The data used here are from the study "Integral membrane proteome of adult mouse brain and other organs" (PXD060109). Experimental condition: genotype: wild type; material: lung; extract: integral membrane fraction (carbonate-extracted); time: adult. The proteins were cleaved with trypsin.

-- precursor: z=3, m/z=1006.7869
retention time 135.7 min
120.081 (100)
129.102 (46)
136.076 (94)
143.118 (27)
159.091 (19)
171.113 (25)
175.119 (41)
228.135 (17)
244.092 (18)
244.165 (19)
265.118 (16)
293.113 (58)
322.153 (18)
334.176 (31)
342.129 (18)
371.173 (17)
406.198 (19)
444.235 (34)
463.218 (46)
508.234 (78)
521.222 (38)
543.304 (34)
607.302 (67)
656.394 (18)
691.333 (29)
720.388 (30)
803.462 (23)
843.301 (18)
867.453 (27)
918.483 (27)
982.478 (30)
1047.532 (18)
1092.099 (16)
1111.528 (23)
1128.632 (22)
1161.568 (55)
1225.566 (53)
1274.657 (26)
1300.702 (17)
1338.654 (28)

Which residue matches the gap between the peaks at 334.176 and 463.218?
Peak-to-peak difference 129.042; matches glutamate (E), residue mass 129.043.

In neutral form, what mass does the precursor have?
Applying (m/z − 1.00728) × 3 yields 3017.339 Da.

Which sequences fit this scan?
AVYELDPEDESNNGFINEDFIVWM(ox)R
Match confidence: confident, 99%

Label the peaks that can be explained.
120.081 -> F immonium, 136.076 -> Y immonium, 143.118 -> a2+, 159.091 -> W immonium, 171.113 -> b2+, 175.119 -> y1+, 228.135 -> internal IN, 244.092 -> internal NE, 265.118 -> internal YE-CO, 293.113 -> internal YE, 322.153 -> y2+, 334.176 -> b3+, 342.129 -> internal DPE, 406.198 -> internal YEL, 444.235 -> y3-CH4SO+, 463.218 -> b4+, 508.234 -> y3+, 521.222 -> internal YELD, 543.304 -> y4-CH4SO+, 607.302 -> y4+, 691.333 -> b6+, 720.388 -> y5+, 803.462 -> y6-CH4SO+, 867.453 -> y6+, 918.483 -> y7-CH4SO+, 982.478 -> y7+, 1047.532 -> y8-CH4SO+, 1111.528 -> y8+, 1161.568 -> y9-CH4SO+, 1225.566 -> y9+, 1274.657 -> y10-CH4SO+, 1338.654 -> y10+